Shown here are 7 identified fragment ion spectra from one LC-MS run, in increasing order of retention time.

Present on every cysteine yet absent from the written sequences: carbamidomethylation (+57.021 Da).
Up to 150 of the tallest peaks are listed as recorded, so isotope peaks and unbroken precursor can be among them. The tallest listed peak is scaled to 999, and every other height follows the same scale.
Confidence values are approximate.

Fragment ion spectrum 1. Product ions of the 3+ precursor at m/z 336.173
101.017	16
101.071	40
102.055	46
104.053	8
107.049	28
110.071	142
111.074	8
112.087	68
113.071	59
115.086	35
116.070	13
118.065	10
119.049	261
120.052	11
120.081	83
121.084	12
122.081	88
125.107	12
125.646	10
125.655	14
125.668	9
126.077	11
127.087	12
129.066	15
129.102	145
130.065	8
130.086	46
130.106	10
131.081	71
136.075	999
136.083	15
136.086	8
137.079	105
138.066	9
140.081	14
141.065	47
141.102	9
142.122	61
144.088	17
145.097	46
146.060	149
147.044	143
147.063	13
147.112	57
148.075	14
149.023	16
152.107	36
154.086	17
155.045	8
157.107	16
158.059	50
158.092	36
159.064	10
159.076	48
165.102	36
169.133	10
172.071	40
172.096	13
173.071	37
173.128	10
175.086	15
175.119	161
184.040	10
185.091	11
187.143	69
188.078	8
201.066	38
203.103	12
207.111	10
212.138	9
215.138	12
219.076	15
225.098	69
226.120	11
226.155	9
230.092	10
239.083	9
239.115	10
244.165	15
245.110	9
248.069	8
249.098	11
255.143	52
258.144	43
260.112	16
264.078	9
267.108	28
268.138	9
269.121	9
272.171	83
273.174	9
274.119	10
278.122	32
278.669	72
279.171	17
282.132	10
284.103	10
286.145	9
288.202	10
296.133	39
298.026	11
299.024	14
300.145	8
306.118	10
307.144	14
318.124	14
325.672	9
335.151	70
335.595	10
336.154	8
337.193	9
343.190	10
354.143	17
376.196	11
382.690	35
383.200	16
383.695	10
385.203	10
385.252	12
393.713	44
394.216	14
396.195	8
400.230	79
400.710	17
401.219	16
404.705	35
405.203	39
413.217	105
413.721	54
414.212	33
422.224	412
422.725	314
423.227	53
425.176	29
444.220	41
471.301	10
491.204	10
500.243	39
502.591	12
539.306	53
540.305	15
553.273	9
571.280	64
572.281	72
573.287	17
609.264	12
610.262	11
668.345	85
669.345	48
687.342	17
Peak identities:
175.12	y1
272.17	y2
400.23	y3
278.67	y4^2+
343.19	y5^2+
393.71	y6^2+
422.22	y7^2+
157.11	y1-H2O
158.09	y1-NH3
255.14	y2-NH3
383.20	y3-NH3
539.31	y4-NH3
668.35	y5-NH3
385.20	y6-NH3^2+
413.22	y7-H2O^2+
131.08	internal GT-CO
141.07	internal GT-H2O
159.08	internal GT
226.12	internal QP
396.20	internal ERQ-H2O
414.21	internal ERQ
444.22	internal GTER
101.07	imm Q
102.06	imm E
112.09	imm R-NH3
136.08	imm Y
137.08	imm Y isotope
273.17	y2 isotope
279.17	y4^2+ isotope
394.22	y6^2+ isotope
413.72	y7-H2O^2+ isotope
422.73	y7^2+ isotope
423.23	y7^2+ 2nd isotope
540.31	y4-NH3 isotope
669.35	y5-NH3 isotope
Sequence: YGTERQPR
Probability correct: 0.99
Calculated monoisotopic mass: 1005.4992 Da
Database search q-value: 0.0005
Protein match: Lactotransferrin (LTF, P02788)
Organism: Homo sapiens
Specificity: one end was not made by the enzyme
Stretches of unproven order: none

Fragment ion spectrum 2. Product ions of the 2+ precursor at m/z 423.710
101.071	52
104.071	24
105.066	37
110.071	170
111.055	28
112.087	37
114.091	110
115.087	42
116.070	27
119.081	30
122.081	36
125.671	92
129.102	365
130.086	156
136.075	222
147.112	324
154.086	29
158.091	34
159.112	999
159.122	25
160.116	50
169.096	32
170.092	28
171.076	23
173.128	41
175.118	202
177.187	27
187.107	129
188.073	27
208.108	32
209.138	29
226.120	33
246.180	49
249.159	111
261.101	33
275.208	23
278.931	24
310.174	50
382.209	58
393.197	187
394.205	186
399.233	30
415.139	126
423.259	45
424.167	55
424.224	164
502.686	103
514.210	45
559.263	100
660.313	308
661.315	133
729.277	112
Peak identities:
147.11	y1
246.18	y2
399.23	y3
559.26	y4
660.31	y5
187.11	b2
129.10	y1-H2O
130.09	y1-NH3
382.21	y3-NH3
169.10	b2-H2O
159.11	a2
415.14	internal TCH[+15.9949]
110.07	imm H
160.12	a2 isotope
661.32	y5 isotope
Sequence: SVTCH[+15.9949]VK
Probability correct: 0.90
Calculated monoisotopic mass: 845.4065 Da
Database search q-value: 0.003
Stretches of unproven order: S1-V2

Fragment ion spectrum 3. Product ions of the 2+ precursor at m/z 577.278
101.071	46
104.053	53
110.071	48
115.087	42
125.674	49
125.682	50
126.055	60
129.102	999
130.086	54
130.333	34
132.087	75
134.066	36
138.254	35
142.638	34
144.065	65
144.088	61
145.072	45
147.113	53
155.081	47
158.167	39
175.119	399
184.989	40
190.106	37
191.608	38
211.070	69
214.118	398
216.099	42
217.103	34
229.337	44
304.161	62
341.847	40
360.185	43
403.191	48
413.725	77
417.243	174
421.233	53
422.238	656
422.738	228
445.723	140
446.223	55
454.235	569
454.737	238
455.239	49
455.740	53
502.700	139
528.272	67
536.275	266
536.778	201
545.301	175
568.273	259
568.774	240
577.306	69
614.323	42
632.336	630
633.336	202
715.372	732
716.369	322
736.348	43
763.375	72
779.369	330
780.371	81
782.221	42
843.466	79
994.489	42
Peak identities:
175.12	y1
304.16	y2
417.24	y3
545.30	y4
632.34	y5
763.38	y6
528.27	y4-NH3
614.32	y5-H2O
101.07	imm Q
104.05	imm M
633.34	y5 isotope
Sequence: TCKMSQLER isolated at M+1
Probability correct: 0.99
Calculated monoisotopic mass: 1151.5427 Da
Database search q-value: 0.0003
Protein match: Protein S100-A9 (S100A9, P06702)
Organism: Homo sapiens
Stretches of unproven order: T1-K3

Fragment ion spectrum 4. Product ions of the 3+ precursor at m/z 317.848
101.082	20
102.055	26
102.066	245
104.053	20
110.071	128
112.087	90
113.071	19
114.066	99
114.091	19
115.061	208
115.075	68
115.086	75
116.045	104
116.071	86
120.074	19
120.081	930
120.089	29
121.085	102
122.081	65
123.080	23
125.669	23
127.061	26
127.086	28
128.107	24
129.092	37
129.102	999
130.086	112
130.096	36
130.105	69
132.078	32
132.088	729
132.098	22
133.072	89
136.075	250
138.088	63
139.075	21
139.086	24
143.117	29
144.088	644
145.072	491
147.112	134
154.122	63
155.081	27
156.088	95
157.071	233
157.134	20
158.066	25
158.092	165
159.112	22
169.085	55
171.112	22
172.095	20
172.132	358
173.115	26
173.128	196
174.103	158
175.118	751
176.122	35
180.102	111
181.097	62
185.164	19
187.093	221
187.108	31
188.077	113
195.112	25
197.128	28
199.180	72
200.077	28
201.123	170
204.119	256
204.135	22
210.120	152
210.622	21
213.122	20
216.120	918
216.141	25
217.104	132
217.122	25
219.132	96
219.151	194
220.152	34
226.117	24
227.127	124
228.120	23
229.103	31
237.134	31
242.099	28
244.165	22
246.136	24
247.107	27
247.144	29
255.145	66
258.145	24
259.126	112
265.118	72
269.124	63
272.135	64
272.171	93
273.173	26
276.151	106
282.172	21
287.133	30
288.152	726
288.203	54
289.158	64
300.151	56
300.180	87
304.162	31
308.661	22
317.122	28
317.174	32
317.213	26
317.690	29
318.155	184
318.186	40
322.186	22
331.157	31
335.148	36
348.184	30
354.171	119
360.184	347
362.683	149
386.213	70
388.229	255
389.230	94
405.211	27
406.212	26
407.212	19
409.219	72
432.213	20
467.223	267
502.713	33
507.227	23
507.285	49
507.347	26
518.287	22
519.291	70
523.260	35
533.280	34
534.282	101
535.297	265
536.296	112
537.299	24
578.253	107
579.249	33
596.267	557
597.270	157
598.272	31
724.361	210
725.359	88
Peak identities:
175.12	y1
304.16	y2
467.22	y3
596.27	y4
724.36	y5
362.68	y5^2+
158.09	y1-NH3
287.13	y2-NH3
578.25	y4-H2O
354.17	y5-NH3^2+
199.18	a2
102.06	imm E
112.09	imm R-NH3
136.08	imm Y
176.12	y1 isotope
597.27	y4 isotope
598.27	y4 2nd isotope
725.36	y5 isotope
Sequence: IIKEYER isolated at M+1
Probability correct: 0.99
Calculated monoisotopic mass: 949.5233 Da
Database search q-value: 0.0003
Stretches of unproven order: none

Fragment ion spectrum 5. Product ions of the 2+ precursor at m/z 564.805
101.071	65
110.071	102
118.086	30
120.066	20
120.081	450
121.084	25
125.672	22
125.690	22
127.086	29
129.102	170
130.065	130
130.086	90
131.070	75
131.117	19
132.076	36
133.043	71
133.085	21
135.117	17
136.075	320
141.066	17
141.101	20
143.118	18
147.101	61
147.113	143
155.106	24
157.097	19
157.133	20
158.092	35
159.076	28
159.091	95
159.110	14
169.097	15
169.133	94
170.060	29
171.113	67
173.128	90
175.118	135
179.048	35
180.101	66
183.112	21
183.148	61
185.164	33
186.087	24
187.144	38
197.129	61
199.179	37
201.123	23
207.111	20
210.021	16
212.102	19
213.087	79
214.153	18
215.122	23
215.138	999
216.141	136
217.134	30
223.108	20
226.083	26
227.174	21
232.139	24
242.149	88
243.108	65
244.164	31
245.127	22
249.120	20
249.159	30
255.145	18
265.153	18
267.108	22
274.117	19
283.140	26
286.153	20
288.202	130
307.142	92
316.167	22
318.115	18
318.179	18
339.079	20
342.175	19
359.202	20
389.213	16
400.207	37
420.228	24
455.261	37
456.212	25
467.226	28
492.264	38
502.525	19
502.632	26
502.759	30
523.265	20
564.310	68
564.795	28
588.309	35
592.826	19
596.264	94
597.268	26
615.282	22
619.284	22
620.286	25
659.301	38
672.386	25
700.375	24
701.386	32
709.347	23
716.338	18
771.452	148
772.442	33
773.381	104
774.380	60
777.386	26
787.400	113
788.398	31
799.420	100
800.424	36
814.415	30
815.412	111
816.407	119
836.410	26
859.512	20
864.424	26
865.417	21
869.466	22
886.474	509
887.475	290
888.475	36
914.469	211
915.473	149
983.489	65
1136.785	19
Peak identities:
118.09	y1
215.14	y2
456.21	b4
619.28	b5
716.34	b6
815.41	b7
914.47	b8
197.13	y2-H2O
455.26	y8-NH3^2+
886.47	a8
136.08	imm Y
216.14	y2 isotope
887.48	a8 isotope
888.48	a8 2nd isotope
915.47	b8 isotope
Sequence: DSPRYPVVPV
Probability correct: 0.98
Calculated monoisotopic mass: 1127.5975 Da
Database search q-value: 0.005
Protein match: Eosinophil cationic protein (RNASE3, P12724)
Organism: Homo sapiens
Specificity: one end was not made by the enzyme
Stretches of unproven order: D1-R4

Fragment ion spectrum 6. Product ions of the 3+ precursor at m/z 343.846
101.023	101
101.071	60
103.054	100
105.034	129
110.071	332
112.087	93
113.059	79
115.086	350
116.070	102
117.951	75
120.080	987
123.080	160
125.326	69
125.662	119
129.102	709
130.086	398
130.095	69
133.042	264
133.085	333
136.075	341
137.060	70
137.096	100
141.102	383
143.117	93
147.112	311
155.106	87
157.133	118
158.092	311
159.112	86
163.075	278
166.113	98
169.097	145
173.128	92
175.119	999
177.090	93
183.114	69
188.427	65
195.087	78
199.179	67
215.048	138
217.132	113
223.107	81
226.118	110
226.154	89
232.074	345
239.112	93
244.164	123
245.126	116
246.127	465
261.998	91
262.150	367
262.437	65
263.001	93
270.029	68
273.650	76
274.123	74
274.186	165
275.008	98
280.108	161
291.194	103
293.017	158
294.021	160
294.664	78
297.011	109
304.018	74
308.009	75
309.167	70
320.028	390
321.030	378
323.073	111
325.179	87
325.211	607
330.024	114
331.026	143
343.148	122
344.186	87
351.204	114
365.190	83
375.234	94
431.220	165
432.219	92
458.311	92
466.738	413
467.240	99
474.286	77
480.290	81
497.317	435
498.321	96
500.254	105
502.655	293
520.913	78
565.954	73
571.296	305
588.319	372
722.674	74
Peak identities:
175.12	y1
166.11	y2^2+
588.32	y5
294.66	y5^2+
351.20	y6^2+
431.22	y7^2+
466.74	y8^2+
169.10	b2
158.09	y1-NH3
500.25	y4-NH3
571.30	y5-NH3
141.10	a2
112.09	imm R-NH3
133.04	imm C(cam)
467.24	y8^2+ isotope
Sequence: PACIAGERR
Probability correct: 0.99
Calculated monoisotopic mass: 1028.5185 Da
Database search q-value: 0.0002
Specificity: one end was not made by the enzyme
Stretches of unproven order: A5-E7

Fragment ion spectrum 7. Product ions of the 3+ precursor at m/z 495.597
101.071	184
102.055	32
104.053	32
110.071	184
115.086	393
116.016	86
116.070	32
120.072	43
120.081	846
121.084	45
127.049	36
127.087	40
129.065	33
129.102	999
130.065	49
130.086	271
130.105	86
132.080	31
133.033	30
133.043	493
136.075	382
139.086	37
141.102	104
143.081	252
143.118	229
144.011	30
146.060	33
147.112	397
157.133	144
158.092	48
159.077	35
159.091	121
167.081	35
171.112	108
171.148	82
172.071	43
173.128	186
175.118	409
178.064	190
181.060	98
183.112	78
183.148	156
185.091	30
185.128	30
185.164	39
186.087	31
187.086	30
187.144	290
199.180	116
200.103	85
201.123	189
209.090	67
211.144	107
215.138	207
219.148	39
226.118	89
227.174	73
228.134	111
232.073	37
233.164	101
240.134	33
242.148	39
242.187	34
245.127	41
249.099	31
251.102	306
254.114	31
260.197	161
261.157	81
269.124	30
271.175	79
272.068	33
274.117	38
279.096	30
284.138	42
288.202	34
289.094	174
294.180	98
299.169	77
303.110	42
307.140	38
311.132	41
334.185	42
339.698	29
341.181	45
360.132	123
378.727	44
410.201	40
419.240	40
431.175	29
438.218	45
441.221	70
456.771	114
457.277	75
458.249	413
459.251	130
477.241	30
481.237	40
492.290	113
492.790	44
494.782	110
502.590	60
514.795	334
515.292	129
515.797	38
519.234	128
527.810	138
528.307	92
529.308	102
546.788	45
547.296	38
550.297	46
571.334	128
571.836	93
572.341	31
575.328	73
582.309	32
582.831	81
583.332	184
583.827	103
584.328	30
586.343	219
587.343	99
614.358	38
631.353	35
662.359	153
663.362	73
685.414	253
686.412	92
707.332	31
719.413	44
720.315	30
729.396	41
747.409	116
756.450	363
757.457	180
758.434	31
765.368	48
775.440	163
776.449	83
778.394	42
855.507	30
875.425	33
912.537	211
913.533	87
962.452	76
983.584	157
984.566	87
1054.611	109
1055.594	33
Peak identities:
175.12	y1
458.25	y3
586.34	y4
685.41	y5
756.45	y6
378.73	y6^2+
855.51	y7
912.54	y8
456.77	y8^2+
983.58	y9
492.29	y9^2+
1054.61	y10
527.81	y10^2+
143.08	b2
303.11	b3
431.18	b4
158.09	y1-NH3
441.22	y3-NH3
583.33	y11-NH3^2+
115.09	a2
200.10	internal AAG
228.13	internal AGV
299.17	internal AAGV
360.13	internal ACQ
101.07	imm Q
133.04	imm C(cam)
159.09	imm W
457.28	y8^2+ isotope
459.25	y3 isotope
492.79	y9^2+ isotope
528.31	y10^2+ isotope
587.34	y4 isotope
686.41	y5 isotope
757.46	y6 isotope
913.53	y8 isotope
Sequence: AACQAAGVAVKPWR
Probability correct: 0.99
Calculated monoisotopic mass: 1483.7718 Da
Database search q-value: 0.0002
Protein match: IgGFc-binding protein (FCGBP, Q9Y6R7)
Organism: Homo sapiens
Specificity: one end was not made by the enzyme
Stretches of unproven order: P12-W13

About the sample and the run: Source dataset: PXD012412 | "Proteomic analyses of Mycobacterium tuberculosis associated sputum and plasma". Species in the dataset: Mycobacterium tuberculosis and Homo sapiens. Recorded for this sample: extract: FASP tryptic digest. Proteins were proteolysed with trypsin. Acquisition: HCD on Q Exactive.